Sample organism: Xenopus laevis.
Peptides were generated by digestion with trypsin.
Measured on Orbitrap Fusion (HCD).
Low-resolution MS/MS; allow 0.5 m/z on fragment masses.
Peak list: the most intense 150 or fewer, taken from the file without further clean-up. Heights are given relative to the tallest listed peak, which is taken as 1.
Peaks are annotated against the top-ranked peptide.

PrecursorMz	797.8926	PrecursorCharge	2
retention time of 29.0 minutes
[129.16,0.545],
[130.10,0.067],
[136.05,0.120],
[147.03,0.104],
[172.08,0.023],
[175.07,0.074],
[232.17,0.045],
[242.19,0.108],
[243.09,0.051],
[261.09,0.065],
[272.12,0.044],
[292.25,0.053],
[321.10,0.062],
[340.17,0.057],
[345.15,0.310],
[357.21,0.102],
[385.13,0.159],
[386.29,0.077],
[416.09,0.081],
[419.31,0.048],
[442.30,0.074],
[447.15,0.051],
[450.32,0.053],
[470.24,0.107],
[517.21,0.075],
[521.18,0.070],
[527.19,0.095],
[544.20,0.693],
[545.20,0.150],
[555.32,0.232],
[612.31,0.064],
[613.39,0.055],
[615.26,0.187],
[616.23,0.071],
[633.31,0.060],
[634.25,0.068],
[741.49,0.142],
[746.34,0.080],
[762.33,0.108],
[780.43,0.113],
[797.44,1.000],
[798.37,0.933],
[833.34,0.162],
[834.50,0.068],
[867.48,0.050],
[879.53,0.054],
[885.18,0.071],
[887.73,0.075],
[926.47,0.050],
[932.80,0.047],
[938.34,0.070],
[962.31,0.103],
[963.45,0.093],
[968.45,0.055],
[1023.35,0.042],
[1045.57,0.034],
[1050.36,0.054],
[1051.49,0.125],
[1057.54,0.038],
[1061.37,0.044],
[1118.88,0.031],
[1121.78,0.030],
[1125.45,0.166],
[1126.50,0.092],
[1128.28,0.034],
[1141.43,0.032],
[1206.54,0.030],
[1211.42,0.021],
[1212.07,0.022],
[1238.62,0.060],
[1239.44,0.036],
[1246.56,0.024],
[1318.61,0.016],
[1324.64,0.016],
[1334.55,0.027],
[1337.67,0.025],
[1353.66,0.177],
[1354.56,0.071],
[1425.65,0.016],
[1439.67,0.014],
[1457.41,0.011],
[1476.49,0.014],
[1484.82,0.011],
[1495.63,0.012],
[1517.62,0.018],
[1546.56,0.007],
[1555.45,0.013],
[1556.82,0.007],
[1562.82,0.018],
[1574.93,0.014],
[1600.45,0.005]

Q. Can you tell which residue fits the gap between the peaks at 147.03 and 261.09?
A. Measured gap 114.06 versus residue mass 114.04: a match to asparagine (N).

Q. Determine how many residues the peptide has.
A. It contains 14 residues.

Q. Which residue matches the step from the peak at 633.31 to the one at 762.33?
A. Gap of 129.02 observed, consistent with residue mass 129.04 for glutamate (E).

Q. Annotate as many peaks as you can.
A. y5 = 544.20 | y1-H2O = 129.16 | y6 or b5-H2O = 615.26 | y12 = 1353.66 | y10 = 1125.45 | y8 = 833.34 | y5 isotope = 545.20 | y13++ = 741.49 | b9 = 1051.49 | Y immonium = 136.05 | b6 = 762.33 | b2 = 242.19 | b4 = 470.24 | y1 = 147.03 | y9 = 962.31 | b3 = 357.21 | y5-NH3 = 527.19 | y10 isotope = 1126.50 | y7 = 746.34 | a4 = 442.30 | y12 isotope = 1354.56 | y8 isotope = 834.50 | y2 = 261.09 | b5 = 633.31 | y11 = 1238.62 | b3-NH3 = 340.17 | y4 = 447.15 | y11 isotope = 1239.44 | b12 = 1334.55

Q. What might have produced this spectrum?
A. LKDIYESMAPGENK 0.99

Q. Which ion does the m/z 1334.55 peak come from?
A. The m/z 1334.55 peak is b12, meaning the first 12 residues (LKDIYESMAPGE), charge 1+.

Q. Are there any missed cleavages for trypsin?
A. Cleavage was missed after K2, for a total of 1.

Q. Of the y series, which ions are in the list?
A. y1, y2, y4, y5, y7, y8, y9, y10, y11, y12 and y13.

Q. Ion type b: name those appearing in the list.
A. b2, b3, b4, b5, b6, b9 and b12.